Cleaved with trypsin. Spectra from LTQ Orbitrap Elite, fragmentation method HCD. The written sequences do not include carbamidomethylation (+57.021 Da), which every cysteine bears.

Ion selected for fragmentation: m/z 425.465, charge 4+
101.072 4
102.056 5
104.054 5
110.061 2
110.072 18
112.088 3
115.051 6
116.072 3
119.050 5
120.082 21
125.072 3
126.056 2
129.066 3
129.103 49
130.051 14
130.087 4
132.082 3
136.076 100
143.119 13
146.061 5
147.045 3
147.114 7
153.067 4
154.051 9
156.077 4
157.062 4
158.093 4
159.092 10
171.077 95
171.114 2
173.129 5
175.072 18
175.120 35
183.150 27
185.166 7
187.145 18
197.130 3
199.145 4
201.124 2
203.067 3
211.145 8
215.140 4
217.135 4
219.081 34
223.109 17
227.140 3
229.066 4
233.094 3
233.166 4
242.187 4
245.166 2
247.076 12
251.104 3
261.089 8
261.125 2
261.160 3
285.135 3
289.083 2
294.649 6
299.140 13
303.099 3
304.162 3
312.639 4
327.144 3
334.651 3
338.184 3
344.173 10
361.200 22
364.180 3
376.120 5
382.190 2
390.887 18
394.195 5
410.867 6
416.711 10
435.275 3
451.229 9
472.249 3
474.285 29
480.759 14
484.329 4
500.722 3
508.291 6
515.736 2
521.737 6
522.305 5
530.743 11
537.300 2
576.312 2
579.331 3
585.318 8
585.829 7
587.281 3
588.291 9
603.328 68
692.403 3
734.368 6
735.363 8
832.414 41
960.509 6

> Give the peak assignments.
y1 +R (175.120), y2 +E (304.162), y3 +F (451.229), y4 +H (588.291), y4²⁺ (294.649), y5 +F (735.363), y6 +P (832.414), y6²⁺ (416.711), y7 +K (960.509), y7²⁺ (480.759), y8²⁺ +I (537.300), y9²⁺ +P (585.829), y9³⁺ (390.887), b2 +DS (203.067), y1-NH3 (158.093), y7-NH3²⁺ (472.249), a2 (175.072), internal PFH (382.190), imm E (102.056), imm H (110.072), imm R-NH3 (112.088), imm F (120.082), imm Y (136.076)

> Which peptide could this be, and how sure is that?
DSYYPIKPFHFER
Certainty: near certain, 99%
Other candidates: none

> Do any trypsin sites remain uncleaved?
None present.

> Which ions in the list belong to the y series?
y1, y2, y3, y4, y5, y6, y7, y8 and y9.

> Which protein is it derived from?
Large ribosomal subunit protein bL28m (CAALFM_C203950WA, Q5AHG8), residues 226 to 238.